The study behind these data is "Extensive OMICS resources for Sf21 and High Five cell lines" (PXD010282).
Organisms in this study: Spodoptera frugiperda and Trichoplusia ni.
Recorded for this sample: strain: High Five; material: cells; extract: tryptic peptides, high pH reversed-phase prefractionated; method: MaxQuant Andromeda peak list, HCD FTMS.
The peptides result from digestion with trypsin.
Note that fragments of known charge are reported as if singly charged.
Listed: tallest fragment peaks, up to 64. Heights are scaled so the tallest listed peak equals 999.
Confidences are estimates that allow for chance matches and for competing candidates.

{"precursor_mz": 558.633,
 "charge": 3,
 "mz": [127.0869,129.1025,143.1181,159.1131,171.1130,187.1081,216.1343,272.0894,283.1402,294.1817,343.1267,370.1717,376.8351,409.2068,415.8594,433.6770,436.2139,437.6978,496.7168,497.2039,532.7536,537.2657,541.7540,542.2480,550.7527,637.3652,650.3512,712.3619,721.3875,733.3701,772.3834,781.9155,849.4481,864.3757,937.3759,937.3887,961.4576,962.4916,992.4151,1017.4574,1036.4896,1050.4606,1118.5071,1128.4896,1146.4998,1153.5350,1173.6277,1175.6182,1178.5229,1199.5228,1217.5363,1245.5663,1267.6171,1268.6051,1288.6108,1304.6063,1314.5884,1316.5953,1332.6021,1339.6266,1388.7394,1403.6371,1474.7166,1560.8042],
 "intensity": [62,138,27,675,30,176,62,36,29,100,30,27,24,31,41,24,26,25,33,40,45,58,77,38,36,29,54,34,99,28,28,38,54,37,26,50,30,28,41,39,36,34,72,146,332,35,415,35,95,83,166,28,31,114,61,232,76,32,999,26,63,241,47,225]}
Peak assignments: y2 +FK (294.1817); y3 +D (409.2068); y4 +Q (537.2657); y5 +I (650.3512); y6 +A (721.3875); y7 +Q (849.4481); y10 +PNI (1173.6277); y14 (1560.8042); b2 +IG (171.1130); b7 (712.3619); y1-H2O (129.1025); a2 (143.1181)
Best match: IGDSKPNIQAIQDFK
Est. probability: 99%
Modifications: none; Elemental formula: C74H120N20O24; Monoisotopic mass: 1672.8784 Da; Intensity explained: 21%; Bonds covered: 10 of 14; Species: Trichoplusia ni; Precursor neutral mass: 1672.877 Da; Order taken from the database: D3-K5, P6-N7, F14-K15